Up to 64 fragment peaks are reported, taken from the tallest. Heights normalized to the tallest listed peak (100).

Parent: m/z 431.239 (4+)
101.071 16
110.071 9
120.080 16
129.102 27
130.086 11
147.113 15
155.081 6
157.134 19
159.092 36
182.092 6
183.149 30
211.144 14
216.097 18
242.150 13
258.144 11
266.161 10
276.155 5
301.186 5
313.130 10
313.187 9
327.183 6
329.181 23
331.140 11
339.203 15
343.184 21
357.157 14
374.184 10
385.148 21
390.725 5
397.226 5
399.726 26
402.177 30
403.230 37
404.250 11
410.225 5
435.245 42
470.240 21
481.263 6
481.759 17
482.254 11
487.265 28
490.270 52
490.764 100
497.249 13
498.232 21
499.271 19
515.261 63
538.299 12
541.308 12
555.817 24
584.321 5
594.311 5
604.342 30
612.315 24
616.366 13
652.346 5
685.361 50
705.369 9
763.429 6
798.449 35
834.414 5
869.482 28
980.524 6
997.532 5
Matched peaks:
101.071: Q immonium
110.071: H immonium
129.102: y1-H2O
130.086: y1-NH3
147.113: y1
159.092: W immonium
183.149: internal LP-CO
211.144: internal LP
216.097: internal SGA
242.150: internal LQ
258.144: y2-H2O
266.161: internal HK
276.155: y2
313.130: b3-H2O
313.187: internal LQA
329.181: internal SGAL
331.140: b3
339.203: internal PLQ
343.184: y6^2
374.184: a4
390.725: y7-H2O^2
399.726: y7^2
402.177: b4
403.230: y11^3
404.250: y3
435.245: y8^2
487.265: a5
490.270: y9-H2O^2
490.764: y9-NH3^2
497.249: b5-H2O
499.271: y9^2
515.261: b5
541.308: y4
555.817: y10^2
584.321: a6
604.342: y11^2
612.315: b6
685.361: y6
798.449: y7
869.482: y8
997.532: y9
Candidate peptides:
  WSGALPLQALGSHKEK, very strong, 99%
Modifications: none | Share of listed intensity explained: 80% | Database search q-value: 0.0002

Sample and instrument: Conditions of this sample: run type: standard; material: synthetic tryptic peptide pool. Acquired on Orbitrap Fusion ETD with HCD. The sample consists of synthetic peptides.